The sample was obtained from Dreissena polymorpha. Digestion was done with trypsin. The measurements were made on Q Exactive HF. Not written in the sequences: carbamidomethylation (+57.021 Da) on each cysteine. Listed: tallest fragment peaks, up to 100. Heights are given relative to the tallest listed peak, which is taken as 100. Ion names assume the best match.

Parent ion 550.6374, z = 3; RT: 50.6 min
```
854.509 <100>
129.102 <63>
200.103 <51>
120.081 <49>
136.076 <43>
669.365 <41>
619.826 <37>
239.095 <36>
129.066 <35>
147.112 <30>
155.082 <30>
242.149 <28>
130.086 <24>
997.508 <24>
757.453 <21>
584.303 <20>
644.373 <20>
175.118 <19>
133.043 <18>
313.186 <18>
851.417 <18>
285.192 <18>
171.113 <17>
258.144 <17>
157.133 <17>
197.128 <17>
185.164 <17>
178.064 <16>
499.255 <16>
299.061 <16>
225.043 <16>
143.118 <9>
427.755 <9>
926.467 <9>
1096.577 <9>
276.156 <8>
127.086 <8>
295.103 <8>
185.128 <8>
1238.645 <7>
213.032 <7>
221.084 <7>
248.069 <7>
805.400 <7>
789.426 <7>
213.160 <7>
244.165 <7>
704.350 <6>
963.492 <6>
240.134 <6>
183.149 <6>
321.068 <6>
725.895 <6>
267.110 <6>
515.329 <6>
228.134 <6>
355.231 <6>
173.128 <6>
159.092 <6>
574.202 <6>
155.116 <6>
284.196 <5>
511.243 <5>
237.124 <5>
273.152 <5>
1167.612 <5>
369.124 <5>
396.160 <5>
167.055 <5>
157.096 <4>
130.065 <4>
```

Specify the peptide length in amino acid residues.
16 residues in total.

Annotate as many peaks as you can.
147.112: y1+ +K
276.156: y2+ +E
926.467: y7+
997.508: y8+ +A
499.255: y8++
1096.577: y9+ +V
1167.612: y10+ +A
584.303: y10++
1238.645: y11+ +A
619.826: y11++
669.365: y12++ +V
725.895: y13++ +L
129.066: b2+ +GA
200.103: b3+ +A
313.186: b4+ +L
129.102: y1-H2O+
130.086: y1-NH3+
258.144: y2-H2O+
285.192: a4+
242.149: int VAA
284.196: int ALV
355.231: int AALV

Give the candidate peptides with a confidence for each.
GAALVAAVAHRVEEEK
Confidence: 0.99

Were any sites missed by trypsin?
Yes, 1; the enzyme did not cut after R11.

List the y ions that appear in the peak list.
y1, y2, y7, y8, y9, y10, y11, y12 and y13.

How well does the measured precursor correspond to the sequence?
Expected m/z 550.6372; deviation +0.4 ppm.

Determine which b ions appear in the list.
b2, b3 and b4.